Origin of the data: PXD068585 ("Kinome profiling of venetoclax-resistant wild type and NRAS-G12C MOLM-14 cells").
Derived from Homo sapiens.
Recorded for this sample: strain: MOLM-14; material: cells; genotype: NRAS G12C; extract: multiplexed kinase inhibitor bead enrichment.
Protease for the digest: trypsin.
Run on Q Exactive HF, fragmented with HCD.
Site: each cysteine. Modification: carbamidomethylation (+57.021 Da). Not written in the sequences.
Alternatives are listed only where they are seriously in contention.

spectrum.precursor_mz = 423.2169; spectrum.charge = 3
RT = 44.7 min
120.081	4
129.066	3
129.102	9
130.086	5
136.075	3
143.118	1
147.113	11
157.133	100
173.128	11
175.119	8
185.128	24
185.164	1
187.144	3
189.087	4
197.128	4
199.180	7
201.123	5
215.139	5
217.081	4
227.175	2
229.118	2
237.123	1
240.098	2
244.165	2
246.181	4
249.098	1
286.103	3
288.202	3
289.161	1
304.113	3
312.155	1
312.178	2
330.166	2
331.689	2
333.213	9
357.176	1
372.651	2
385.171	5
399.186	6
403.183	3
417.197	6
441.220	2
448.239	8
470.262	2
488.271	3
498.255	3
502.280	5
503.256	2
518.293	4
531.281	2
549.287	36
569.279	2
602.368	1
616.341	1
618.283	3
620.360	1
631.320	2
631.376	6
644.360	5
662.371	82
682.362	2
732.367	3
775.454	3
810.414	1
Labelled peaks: 175.119: y1 +R | 312.178: y2 +H | 441.220: y3 +E | 569.279: y4 +Q | 682.362: y5 +L | 810.414: y6 +Q | 201.123: b2 +SL | 330.166: b3 +E | 312.155: b3-H2O | 173.128: a2
Possible sequences:
* SLEQQLQEHR (probable, 90%)
PTMs: none; Monoisotopic mass: 1266.6317 Da; Bond coverage: 8 of 9; From protein: Serine/threonine-protein kinase SIK2 (SIK2, Q9H0K1); Location: 707-716; Organism: Homo sapiens; Stretches of unproven order: S1-L2